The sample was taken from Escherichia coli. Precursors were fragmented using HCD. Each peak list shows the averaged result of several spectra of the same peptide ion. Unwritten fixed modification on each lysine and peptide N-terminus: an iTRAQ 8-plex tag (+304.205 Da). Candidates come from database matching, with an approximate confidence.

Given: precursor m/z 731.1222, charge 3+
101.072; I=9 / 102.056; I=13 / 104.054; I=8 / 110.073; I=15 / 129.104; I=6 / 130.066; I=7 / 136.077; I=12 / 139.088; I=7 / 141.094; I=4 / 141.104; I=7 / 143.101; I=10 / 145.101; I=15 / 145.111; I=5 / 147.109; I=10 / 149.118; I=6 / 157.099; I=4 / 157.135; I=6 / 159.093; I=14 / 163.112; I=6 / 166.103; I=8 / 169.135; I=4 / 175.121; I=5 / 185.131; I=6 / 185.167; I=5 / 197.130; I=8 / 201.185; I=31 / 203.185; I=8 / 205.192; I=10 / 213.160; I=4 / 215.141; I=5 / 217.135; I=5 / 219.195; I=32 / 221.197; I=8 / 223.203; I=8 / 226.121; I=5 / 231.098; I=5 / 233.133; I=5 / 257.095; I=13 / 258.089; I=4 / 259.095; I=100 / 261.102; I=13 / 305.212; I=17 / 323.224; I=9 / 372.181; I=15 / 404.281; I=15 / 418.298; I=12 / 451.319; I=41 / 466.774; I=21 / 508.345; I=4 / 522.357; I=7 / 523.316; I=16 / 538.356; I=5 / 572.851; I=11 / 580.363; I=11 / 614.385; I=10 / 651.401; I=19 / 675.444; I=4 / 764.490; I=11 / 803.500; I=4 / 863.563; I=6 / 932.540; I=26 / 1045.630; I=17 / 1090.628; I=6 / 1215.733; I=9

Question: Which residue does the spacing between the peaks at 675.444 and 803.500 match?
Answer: The distance between the peaks is 128.056, which fits the residue mass of glutamine (Q), 128.059.

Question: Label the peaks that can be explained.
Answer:
y1	451.319
y2	580.363
y3	651.401
y4	764.490
y5	863.563
b1	404.281
b4	675.444
b5	803.500
b6	932.540
b7	1045.630
b9	1215.733
imm. Q	101.072
imm. E	102.056
intact tag	305.212

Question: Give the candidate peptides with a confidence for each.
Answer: VIGTQELVAIVLAEK
Reliability: 0.99
Could also be: none found

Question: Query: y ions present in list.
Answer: y1, y2, y3, y4 and y5.

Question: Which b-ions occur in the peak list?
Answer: b1, b4, b5, b6, b7 and b9.